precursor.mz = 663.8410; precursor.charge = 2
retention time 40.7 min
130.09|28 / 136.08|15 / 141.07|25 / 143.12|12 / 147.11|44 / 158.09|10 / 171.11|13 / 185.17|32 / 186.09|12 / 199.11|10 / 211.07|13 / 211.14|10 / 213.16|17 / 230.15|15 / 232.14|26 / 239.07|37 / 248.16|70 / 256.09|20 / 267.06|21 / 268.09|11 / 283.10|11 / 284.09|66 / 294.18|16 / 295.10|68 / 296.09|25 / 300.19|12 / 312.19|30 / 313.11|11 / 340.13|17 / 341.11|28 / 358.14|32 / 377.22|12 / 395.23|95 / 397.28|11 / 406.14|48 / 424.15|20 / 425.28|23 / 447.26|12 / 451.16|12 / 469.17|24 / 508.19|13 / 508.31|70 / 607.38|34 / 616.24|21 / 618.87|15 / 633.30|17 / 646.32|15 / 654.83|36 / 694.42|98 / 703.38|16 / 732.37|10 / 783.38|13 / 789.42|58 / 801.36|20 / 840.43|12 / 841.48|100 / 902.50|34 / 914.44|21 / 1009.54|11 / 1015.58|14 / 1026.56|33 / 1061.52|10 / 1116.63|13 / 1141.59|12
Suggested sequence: [Carbamidomethyl]-QDGQFSVLFTK (prob. 0.40) / something else (prob. 0.60)
Observed mass: 1325.667 Da
Explained peaks: 130.09 y1-NH3 | 147.11 y1 | 158.09 a1 | 185.17 int. VL-CO | 186.09 b1 | 213.16 int. VL | 230.15 y2-H2O | 248.16 y2 | 283.10 b2-H2O | 284.09 b2-NH3 | 300.19 int. SVL | 340.13 b3-H2O | 341.11 b3-NH3 | 358.14 b3 | 377.22 y3-H2O | 395.23 y3 | 447.26 int. FSVL | 469.17 b4-NH3 | 508.31 y4 | 607.38 y5 | 616.24 b5-NH3 | 654.83 precursor-H2O++ | 694.42 y6 | 801.36 b7-H2O | 841.48 y7 | 914.44 b8-H2O | 1009.54 y9-NH3 | 1026.56 y9 | 1141.59 y10

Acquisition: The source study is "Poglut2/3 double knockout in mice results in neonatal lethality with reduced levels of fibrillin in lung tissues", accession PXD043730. The sample analysed here came from Mus musculus. Proteolysis was carried out with trypsin. Fragmentation by HCD; spectra measured on Q Exactive.